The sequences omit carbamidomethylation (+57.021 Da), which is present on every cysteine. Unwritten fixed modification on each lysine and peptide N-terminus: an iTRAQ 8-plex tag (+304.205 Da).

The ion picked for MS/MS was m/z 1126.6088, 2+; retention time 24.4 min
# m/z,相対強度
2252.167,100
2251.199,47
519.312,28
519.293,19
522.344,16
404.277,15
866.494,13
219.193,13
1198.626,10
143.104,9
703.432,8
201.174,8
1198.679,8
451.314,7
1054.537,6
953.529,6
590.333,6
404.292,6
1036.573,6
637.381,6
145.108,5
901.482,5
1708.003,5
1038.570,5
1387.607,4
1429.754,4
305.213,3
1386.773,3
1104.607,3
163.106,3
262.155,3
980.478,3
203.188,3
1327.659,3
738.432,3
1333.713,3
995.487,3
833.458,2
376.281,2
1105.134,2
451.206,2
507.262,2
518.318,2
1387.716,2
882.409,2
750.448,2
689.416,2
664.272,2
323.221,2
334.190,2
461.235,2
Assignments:
* 451.314 = y1+ +K
* 522.344 = y2+ +A
* 637.381 = y3+ +D
* 738.432 = y4+ +T
* 901.482 = y5+ +Y
* 1198.679 = y8+ +PSI
* 1386.773 = y10+ +ST
* 404.277 = b1+ +V
* 519.312 = b2+ +N(deam)
* 590.333 = b3+ +A
* 703.432 = b4+ +L
* 866.494 = b5+ +Y
* 953.529 = b6+ +S
* 1054.537 = b7+ +T
* 1036.573 = b7-H2O+
* 1333.713 = b10-H2O+
* 376.281 = a1+
* 461.235 = internal PSIY
* 305.213 = tag ion
Call: VN(deam)ALYSTPSIYTDAK
Probability: 95%
Other possibilities: none close
Modifications: deamidation on N2 | Formula: C88[13C]14H162N22[15N]2O32 | Monoisotopic mass: 2251.2197 Da | Matched intensity: 34% | Backbone bonds with an ion: 12 of 14 | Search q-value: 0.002 | Observed mass: 2251.203 Da

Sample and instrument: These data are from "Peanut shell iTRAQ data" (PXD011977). The material is from Arachis hypogaea. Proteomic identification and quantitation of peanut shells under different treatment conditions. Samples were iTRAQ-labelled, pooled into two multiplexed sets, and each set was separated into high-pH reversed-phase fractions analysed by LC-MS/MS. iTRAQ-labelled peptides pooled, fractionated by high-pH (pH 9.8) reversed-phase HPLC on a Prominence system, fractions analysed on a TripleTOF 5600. The peptides come from proteins digested with trypsin. Which instrument? TripleTOF 5600.